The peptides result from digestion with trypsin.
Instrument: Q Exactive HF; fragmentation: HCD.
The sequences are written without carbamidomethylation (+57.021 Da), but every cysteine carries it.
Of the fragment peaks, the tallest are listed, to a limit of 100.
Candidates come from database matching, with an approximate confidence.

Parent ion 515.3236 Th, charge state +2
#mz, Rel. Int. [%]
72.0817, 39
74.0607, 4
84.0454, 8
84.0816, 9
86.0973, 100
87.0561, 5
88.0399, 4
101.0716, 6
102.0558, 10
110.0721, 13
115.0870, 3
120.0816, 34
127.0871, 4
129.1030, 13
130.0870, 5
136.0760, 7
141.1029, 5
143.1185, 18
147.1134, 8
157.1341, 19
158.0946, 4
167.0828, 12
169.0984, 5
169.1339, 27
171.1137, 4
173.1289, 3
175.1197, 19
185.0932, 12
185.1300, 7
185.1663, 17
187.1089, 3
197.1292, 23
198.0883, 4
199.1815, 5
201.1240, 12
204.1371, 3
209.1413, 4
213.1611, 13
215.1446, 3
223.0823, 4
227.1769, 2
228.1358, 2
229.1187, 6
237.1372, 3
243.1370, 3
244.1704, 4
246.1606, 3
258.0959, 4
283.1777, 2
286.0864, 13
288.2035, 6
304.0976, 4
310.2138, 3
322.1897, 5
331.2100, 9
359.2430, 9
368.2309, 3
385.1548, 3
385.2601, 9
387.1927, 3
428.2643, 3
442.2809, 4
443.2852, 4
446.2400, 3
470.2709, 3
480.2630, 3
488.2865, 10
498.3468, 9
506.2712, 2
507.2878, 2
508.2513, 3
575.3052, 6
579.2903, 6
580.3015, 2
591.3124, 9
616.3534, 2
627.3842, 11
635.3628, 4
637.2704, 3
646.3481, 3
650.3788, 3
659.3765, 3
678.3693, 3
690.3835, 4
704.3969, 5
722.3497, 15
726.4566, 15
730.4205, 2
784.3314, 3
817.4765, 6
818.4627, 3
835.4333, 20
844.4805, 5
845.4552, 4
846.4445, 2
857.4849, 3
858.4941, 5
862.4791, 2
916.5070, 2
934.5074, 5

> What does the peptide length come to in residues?
11 residues.

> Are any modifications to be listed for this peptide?
Negative.

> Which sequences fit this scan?
LVLLGSGSVGK, probability 99%

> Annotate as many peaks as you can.
ion	m/z
y1 +K	147.1134
y2 +G	204.1371
y7	591.3124
y8 +L	704.3969
y9 +L	817.4765
b2 +LV	213.1611
y1-H2O	129.1030
y1-NH3	130.0870
y2-NH3	187.1089
a2	185.1663
imm. V	72.0817
imm. K-NH3	84.0816
imm. L/I	86.0973